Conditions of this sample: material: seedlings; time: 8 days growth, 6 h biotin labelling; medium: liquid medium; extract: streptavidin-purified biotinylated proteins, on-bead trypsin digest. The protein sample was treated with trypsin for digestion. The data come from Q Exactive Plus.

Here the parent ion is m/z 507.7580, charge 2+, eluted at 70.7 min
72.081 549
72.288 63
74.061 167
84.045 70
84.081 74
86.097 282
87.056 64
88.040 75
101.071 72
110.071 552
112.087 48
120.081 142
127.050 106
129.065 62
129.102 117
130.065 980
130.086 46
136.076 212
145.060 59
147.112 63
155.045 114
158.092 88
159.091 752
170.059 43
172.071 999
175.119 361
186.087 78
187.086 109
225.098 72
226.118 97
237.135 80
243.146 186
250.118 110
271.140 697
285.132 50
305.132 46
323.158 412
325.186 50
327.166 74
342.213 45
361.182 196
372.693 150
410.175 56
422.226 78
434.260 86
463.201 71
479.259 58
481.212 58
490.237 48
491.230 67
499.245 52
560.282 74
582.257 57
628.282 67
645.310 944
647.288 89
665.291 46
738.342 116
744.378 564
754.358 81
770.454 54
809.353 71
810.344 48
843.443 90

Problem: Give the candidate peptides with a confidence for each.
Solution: {"GNVVHFGER": "secure, 98%"}

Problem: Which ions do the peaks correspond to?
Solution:
175.119 → y1
361.182 → y3
645.310 → y5
323.158 → y5^2+
744.378 → y6
372.693 → y6^2+
843.443 → y7
422.226 → y7^2+
172.071 → b2
271.140 → b3
158.092 → y1-NH3
491.230 → y4-NH3
628.282 → y5-NH3
155.045 → b2-NH3
490.237 → b5-NH3
243.146 → a3
499.245 → parent-NH3^2+
237.135 → int. VH
285.132 → int. HF
72.081 → immonium V
84.045 → immonium E-H2O
87.056 → immonium N
110.071 → immonium H
112.087 → immonium R-NH3
120.081 → immonium F

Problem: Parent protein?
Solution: Biotin carboxylase, chloroplastic (CAC2, O04983), residues 291 to 299; the same sequence is also encoded elsewhere (other genes: 4).

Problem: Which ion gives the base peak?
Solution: m/z 172.071: b2, the first 2 residues (GN), charge 1+.